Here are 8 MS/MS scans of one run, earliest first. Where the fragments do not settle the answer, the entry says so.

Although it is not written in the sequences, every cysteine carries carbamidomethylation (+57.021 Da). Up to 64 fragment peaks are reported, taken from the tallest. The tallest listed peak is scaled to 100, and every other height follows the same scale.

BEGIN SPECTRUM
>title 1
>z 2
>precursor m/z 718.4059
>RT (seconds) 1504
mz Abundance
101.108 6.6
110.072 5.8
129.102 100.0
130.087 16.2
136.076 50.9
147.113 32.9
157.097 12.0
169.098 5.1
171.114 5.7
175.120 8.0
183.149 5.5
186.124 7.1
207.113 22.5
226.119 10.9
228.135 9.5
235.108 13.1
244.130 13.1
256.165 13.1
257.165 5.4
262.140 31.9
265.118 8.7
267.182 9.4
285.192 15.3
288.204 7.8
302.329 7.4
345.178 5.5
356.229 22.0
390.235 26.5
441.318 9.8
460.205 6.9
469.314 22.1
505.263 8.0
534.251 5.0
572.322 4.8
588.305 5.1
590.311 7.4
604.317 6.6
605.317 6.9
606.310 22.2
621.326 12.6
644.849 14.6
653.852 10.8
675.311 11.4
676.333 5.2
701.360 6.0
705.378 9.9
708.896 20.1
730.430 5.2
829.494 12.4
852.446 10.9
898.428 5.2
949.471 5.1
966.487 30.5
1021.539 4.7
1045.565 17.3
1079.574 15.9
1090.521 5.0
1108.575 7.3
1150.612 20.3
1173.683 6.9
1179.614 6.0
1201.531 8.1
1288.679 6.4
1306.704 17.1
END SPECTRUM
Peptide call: KGVAINFVTDKDK at M+1 - 99%
Calculated monoisotopic mass: 1433.7878 Da
Explained intensity: 69%
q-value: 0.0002
Source protein: RNA helicase (QR46_3743, A0A132NQ69)
Precursor neutral mass: 1434.797 Da (M+1 peak)
Peak assignments: {"y1-H2O": 129.102, "y1": 147.113, "y2": 262.140, "y8": 966.487, "y3": 390.235, "y5": 606.310, "b5": 469.314, "b4": 356.229, "y10": 1150.612, "p-H2O(2+)": 708.896, "b10": 1045.565, "y12": 1306.704, "y1-NH3": 130.087, "y9": 1079.574, "b3": 285.192, "b12(2+)": 644.849, "y2-H2O": 244.130, "b8": 829.494, "int(GV)": 157.097, "y7": 852.446, "y12(2+)": 653.852, "y6": 705.378, "a5": 441.318, "int(IN)": 228.135, "b3-H2O": 267.182, "y4": 505.263, "b2": 186.124, "int(TDKD)": 460.205, "a1": 101.108, "b12": 1288.679, "int(VA)": 171.114, "int(TDK)": 345.178, "b7": 730.430, "y5-H2O": 588.305, "y8-NH3": 949.471, "b2-NH3": 169.098}

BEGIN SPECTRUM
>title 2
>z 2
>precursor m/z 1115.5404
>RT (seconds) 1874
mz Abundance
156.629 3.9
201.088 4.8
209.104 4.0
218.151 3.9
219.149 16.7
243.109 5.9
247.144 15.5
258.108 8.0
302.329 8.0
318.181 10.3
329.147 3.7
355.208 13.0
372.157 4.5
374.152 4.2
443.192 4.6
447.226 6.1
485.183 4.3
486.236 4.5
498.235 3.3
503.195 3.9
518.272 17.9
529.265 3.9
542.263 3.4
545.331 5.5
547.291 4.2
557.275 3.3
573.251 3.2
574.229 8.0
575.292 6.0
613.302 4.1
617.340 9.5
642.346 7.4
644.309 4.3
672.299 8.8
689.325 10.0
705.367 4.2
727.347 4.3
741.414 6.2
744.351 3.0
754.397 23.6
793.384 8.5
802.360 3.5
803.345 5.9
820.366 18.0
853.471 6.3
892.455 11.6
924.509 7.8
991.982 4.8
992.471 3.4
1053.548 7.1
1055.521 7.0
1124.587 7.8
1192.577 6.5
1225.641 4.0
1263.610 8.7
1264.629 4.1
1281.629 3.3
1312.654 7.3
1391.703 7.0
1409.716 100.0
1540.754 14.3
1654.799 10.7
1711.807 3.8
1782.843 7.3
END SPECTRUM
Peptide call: FVAEGANMPSTAEAVHVYHAK at M+1 - 99%
Calculated monoisotopic mass: 2228.0684 Da
Explained intensity: 74%
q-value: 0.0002
Source protein: Glutamate dehydrogenase (QR46_0935, A0A132NY99)
Precursor neutral mass: 2229.066 Da (M+1 peak)
Peak assignments: {"y13": 1409.716, "y6": 754.397, "b8": 820.366, "y4": 518.272, "a2": 219.149, "b2": 247.144, "y14": 1540.754, "y3": 355.208, "y15": 1654.799, "b3": 318.181, "b7": 689.325, "y5": 617.340, "b7-NH3": 672.299, "int(AEG)": 258.108, "y8": 924.509, "y10": 1124.587, "y17": 1782.843, "y12": 1312.654, "y9": 1053.548, "y13-H2O": 1391.703, "y7": 853.471, "b4": 447.226, "b6": 575.292, "b8-NH3": 803.345, "int(GAN)": 243.109, "y19(2+)": 991.982, "int(AE)": 201.088, "b5-H2O": 486.236, "y13(2+)": 705.367, "a6": 547.291, "int(HA)": 209.104, "y11": 1225.641, "y2": 218.151, "b17": 1711.807, "int(AEGA)": 329.147, "b8-H2O": 802.360, "b6-H2O": 557.275}

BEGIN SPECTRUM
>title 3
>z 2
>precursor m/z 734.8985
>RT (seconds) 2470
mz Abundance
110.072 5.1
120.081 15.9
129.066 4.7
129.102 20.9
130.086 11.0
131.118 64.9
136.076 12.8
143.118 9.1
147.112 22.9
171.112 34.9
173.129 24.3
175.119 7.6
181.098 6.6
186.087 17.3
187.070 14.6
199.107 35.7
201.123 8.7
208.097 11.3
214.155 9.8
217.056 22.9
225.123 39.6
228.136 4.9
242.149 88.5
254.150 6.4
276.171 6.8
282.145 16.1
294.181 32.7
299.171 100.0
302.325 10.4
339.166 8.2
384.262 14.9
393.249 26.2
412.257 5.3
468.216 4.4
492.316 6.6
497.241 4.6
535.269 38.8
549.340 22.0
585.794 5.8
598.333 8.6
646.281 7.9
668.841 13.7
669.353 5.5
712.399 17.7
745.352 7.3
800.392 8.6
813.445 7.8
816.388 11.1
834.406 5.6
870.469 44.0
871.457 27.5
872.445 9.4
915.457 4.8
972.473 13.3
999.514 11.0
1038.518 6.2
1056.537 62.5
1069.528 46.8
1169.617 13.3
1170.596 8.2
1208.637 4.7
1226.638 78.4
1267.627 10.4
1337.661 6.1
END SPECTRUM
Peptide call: IQGLGEGTYGVVFK at M+1 - 99%
Calculated monoisotopic mass: 1466.7769 Da
Explained intensity: 64%
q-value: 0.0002
Source protein: cyclin-dependent kinase (QR46_1334, A0A132NX73)
Precursor neutral mass: 1467.782 Da (M+1 peak)
Peak assignments: {"b3": 299.171, "b2": 242.149, "y12": 1226.638, "y10": 1056.537, "y8": 870.469, "b2-NH3": 225.123, "int(GL)": 171.112, "y2": 294.181, "y3": 393.249, "y1": 147.112, "y5": 549.340, "y1-H2O": 129.102, "y6": 712.399, "int(QG)": 186.087, "b3-NH3": 282.145, "Imm-F": 120.081, "a4": 384.262, "int(GE)": 187.070, "y13-H2O(2+)": 668.841, "y11": 1169.617, "Imm-Y": 136.076, "y9": 999.514, "y1-NH3": 130.086, "a2": 214.155, "int(GL-CO)": 143.118, "y7": 813.445, "y2-H2O": 276.171, "y4": 492.316, "y10-H2O": 1038.518, "y13-NH3": 1337.661, "b4": 412.257, "y12-H2O": 1208.637}

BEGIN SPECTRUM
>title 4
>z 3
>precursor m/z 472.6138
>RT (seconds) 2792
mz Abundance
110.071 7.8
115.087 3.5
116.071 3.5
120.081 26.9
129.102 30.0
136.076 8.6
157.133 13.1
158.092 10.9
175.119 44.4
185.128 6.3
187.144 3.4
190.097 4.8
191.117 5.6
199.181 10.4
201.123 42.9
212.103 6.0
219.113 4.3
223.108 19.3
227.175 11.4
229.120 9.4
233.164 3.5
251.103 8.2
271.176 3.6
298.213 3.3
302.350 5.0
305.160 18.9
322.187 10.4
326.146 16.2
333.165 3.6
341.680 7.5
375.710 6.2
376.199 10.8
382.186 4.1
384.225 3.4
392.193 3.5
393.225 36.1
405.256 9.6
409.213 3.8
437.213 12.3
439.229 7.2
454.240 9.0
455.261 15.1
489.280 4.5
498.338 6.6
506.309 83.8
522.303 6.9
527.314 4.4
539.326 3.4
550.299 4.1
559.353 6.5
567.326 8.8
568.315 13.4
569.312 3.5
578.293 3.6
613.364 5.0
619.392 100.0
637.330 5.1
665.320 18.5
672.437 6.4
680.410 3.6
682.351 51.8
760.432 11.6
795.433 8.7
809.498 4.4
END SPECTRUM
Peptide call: DIKPNNILLAFR at M+2 - 99%
Calculated monoisotopic mass: 1412.8140 Da
Explained intensity: 73%
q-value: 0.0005
Precursor neutral mass: 1414.820 Da (M+2 peak)
Peak assignments: {"y5": 619.392, "y4": 506.309, "b6": 682.351, "y1": 175.119, "a2": 201.123, "y3": 393.225, "Imm-F": 120.081, "y2-NH3": 305.160, "b6-NH3": 665.320, "int(PNN)": 326.146, "int(NNIL)": 455.261, "b5": 568.315, "int(LA-CO)": 157.133, "int(IL)": 227.175, "y1-NH3": 158.092, "y3-NH3": 376.199, "int(IL-CO)": 199.181, "y2": 322.187, "b2": 229.120, "int(KPNN)": 454.240, "b7": 795.433, "b6(2+)": 341.680, "int(PNNI)": 439.229, "int(LA)": 185.128, "int(PN)": 212.103, "int(AF-CO)": 191.117, "y4-NH3": 489.280, "int(AF)": 219.113, "b5-H2O": 550.299, "b6-NH3(2+)": 333.165, "int(LLA)": 298.213}

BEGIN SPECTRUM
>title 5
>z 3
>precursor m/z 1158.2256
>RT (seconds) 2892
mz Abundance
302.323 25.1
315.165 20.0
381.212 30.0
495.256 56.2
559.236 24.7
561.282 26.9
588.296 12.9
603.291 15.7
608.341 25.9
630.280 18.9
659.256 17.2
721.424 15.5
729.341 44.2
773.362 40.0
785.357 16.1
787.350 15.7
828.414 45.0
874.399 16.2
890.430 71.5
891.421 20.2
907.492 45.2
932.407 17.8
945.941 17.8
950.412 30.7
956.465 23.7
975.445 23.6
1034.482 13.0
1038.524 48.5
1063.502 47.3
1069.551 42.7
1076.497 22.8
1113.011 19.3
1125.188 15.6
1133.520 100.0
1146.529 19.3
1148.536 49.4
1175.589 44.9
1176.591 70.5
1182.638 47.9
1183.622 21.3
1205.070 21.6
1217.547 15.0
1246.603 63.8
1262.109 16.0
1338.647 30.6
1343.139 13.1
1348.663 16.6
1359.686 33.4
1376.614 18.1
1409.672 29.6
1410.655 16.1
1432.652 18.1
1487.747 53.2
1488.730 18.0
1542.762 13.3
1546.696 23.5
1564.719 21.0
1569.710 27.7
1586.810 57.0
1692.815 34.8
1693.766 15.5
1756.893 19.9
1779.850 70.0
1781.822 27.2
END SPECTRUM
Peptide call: VSGEGNDKYLIATSEQPLCAYHMGEIINFSK at M+1 - 99%
Calculated monoisotopic mass: 3470.6486 Da
Explained intensity: 49%
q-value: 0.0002
Precursor neutral mass: 3471.655 Da (M+1 peak)
Peak assignments: {"y15(2+)": 890.430, "b11": 1176.591, "y15": 1779.850, "y4": 495.256, "y20(2+)": 1148.536, "y9": 1038.524, "b10": 1063.502, "y8": 907.492, "y10": 1175.589, "b16": 1692.815, "b9": 950.412, "y11": 1338.647, "y3": 381.212, "y12": 1409.672, "y13": 1569.710, "y5": 608.341, "y21(2+)": 1205.070, "b15": 1564.719, "y19(2+)": 1113.011, "b26(2+)": 1432.652, "b9-H2O": 932.407, "y16-NH3(2+)": 945.941, "b7": 659.256, "b13": 1348.663, "y13(2+)": 785.357, "b8": 787.350, "y6": 721.424, "b22(2+)": 1217.547, "y23(2+)": 1343.139, "y10(2+)": 588.296}

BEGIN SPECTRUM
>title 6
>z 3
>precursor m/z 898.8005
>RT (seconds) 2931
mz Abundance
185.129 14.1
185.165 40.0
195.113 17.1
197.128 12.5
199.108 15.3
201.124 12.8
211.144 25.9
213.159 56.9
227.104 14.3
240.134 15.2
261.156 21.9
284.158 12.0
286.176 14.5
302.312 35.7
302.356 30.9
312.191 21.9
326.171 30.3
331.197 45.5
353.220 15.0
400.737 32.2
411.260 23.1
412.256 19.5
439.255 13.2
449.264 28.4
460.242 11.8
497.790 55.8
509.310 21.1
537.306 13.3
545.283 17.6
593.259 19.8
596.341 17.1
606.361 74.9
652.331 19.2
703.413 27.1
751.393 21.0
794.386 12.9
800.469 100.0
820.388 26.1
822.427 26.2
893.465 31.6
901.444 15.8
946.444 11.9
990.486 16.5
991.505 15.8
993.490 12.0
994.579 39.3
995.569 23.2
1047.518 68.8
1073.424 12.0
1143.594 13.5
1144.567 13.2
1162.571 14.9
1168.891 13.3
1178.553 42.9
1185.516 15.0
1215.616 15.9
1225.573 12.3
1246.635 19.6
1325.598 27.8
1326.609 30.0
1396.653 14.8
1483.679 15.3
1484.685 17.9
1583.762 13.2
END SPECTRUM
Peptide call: NDQAANDAGSQLVTSLIPPPPPPPPAK at M+2 - 45%; alternatively N[Deamidated]DQAANDAGSQLVTSLIPPPPPPPPAK at M+1 - 20%; alternatively NDQAAN[Deamidated]DAGSQLVTSLIPPPPPPPPAK at M+1 - 15%
Precursor neutral mass: 2693.380 Da (M+2 peak)
Peak assignments, assuming the first: {"y8": 800.469, "y6": 606.361, "y10(2+)": 497.790, "y10": 994.579, "y8(2+)": 400.737, "y9(2+)": 449.264, "y7": 703.413, "int(SLIP)": 411.260, "y5": 509.310, "y4": 412.256, "b12": 1185.516, "y2-NH3": 201.124}

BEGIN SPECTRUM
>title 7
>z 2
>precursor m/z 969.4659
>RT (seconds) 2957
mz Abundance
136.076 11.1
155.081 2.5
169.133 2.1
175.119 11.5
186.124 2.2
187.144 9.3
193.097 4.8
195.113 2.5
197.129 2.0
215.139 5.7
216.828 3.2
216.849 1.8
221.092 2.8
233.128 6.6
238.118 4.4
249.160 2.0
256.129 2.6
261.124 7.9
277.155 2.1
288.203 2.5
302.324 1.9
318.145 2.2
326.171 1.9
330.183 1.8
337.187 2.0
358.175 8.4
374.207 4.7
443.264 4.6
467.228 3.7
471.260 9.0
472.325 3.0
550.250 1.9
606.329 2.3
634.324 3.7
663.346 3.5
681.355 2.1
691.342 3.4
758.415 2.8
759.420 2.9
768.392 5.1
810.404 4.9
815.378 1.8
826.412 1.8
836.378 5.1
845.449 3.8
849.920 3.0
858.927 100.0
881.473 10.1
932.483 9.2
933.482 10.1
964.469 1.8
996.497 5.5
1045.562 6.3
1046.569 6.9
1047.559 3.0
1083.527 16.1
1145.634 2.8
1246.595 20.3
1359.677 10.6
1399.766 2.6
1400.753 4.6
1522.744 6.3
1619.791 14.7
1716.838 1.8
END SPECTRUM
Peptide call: GYPPYLYSDLSTIYER at M+1 - 99%
Calculated monoisotopic mass: 1935.9254 Da
Explained intensity: 74%
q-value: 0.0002
Source protein: Vacuolar ATP synthase subunit B (QR46_0566, A0A132NZ60)
Precursor neutral mass: 1936.917 Da (M+1 peak)
Peak assignments: {"y14(2+)": 858.927, "y10": 1246.595, "y9": 1083.527, "y13": 1619.791, "y1": 175.119, "Imm-Y": 136.076, "y11": 1359.677, "y7": 881.473, "int(TI-CO)": 187.144, "int(PPYL)": 471.260, "int(YPP)": 358.175, "int(YP)": 261.124, "int(YP-CO)": 233.128, "y12": 1522.744, "int(TI)": 215.139, "y8": 996.497, "y6": 768.392, "y13(2+)": 810.404, "a2": 193.097, "int(PYL)": 374.207, "int(PPYLY)": 634.324, "y3": 467.228, "y5-H2O": 663.346, "b6": 691.342, "y14-H2O(2+)": 849.920, "b2": 221.092, "int(PP)": 195.113, "b3": 318.145, "y5": 681.355, "int(YL)": 277.155, "int(TI-H2O)": 197.129, "int(YL-CO)": 249.160, "y14": 1716.838}

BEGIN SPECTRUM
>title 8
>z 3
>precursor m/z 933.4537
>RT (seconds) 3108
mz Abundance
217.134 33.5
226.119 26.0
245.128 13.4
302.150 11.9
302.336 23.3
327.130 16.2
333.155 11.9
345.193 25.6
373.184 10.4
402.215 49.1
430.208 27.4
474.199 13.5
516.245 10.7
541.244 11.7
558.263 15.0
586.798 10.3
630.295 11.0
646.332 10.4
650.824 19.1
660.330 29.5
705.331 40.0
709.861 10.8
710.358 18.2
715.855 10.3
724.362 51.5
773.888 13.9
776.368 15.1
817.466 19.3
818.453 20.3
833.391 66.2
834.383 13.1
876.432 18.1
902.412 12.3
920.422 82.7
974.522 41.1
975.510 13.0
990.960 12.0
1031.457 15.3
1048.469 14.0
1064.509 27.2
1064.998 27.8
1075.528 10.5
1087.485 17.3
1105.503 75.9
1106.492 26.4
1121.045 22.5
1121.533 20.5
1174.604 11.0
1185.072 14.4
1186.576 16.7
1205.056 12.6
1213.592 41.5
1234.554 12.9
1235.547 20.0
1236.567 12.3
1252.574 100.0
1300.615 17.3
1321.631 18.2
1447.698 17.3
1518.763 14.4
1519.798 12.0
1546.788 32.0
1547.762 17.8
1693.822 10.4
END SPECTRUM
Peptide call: AGPFGQIFRPDNFVFGQSGAGNNW[Oxidation]AK - 70%
Precursor neutral mass: 2797.339 Da
Peak assignments: {"y12": 1252.574, "y9": 920.422, "y11": 1105.503, "y8": 833.391, "b13(2+)": 724.362, "y3-H2O": 402.215, "y22(2+)": 1213.592, "b9": 974.522, "y6": 705.331, "int(PF-CO)": 217.134, "b14": 1546.788, "b5": 430.208, "y19(2+)": 1064.509, "b3": 226.119, "a4": 345.193, "y20(2+)": 1121.045, "y12-NH3": 1235.547, "b12(2+)": 650.824, "b13": 1447.698, "y11-H2O": 1087.485, "int(PDN)": 327.130, "y10-NH3": 1031.457, "y7": 776.368, "b6": 558.263, "y21(2+)": 1185.072, "y10": 1048.469, "b14(2+)": 773.888, "int(PDNF)": 474.199, "int(PF)": 245.128, "y12-H2O": 1234.554, "y22-NH3(2+)": 1205.056, "y9-H2O": 902.412, "y18(2+)": 990.960, "int(GPF)": 302.150, "int(FGQ)": 333.155, "b6-NH3": 541.244, "b15": 1693.822, "b4": 373.184, "b13-NH3(2+)": 715.855}

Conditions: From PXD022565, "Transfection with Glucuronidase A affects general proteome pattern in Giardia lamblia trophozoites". Sampled organism(s): Giardia duodenalis assemblage B. The study tests how stable transfection with a plasmid expressing a foreign gene (E. coli glucuronidase A, GusA, with a puromycin resistance marker) changes the whole proteome of Giardia lamblia WBC6 trophozoites. Untransfected and GusA-transfected trophozoites were compared by label-free shotgun proteomics with three biological replicates each and three repeat injections. Conditions of this sample: strain: WBC6; material: trophozoites; genotype: wild type (untransfected); medium: modified TYI-S-33. The proteins were cleaved with trypsin. Instrument: Q Exactive HF; fragmentation: HCD.